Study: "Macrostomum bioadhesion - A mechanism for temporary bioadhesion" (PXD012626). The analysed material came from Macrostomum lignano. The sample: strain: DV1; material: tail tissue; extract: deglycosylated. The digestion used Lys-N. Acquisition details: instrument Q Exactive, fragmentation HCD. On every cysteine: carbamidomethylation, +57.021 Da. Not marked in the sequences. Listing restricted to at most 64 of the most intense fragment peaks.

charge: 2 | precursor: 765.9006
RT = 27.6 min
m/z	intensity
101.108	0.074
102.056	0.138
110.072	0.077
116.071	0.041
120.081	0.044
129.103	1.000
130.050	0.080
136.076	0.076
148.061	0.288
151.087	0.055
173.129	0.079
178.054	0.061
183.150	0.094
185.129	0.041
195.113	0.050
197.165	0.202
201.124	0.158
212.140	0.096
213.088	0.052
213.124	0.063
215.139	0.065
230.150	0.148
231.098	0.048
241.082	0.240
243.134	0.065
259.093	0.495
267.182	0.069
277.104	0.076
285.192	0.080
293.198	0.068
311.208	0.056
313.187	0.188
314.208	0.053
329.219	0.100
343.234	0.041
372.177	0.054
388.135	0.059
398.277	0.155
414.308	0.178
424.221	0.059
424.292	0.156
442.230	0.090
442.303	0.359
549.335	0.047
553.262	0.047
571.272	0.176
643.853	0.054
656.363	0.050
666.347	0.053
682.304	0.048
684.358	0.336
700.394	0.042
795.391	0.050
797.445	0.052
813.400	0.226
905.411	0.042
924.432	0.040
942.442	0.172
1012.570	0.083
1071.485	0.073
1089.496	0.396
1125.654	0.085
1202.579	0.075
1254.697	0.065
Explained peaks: [(148.061, "y1"), (277.104, "y2"), (905.411, "y7"), (1089.496, "y9"), (1202.579, "y10"), (230.150, "b2"), (329.219, "b3"), (442.303, "b4"), (1012.570, "b9"), (1125.654, "b10"), (1254.697, "b11"), (130.050, "y1-H2O"), (259.093, "y2-H2O"), (388.135, "y3-H2O"), (1071.485, "y9-H2O"), (212.140, "b2-H2O"), (213.124, "b2-NH3"), (311.208, "b3-H2O"), (424.292, "b4-H2O"), (101.108, "a1"), (414.308, "a4"), (313.187, "int(PSK)"), (314.208, "int(TVL)"), (372.177, "int(EEI)"), (442.230, "int(PSKE)"), (571.272, "int(PSKEE)"), (684.358, "int(PSKEEI)"), (102.056, "Imm-E")]
Match: KTVLPSKEEIEEE
Estimated confidence: very high
Elemental formula: C66H111N15O26; Explained intensity: 52%; Bonds covered: 8 of 12; From protein: Thymosin beta (BOX15_Mlig016979g1, A0A267DFY6); Protein's organism: Macrostomum lignano; Residues the ladder does not order: K1-T2, P5-S6, K7-E9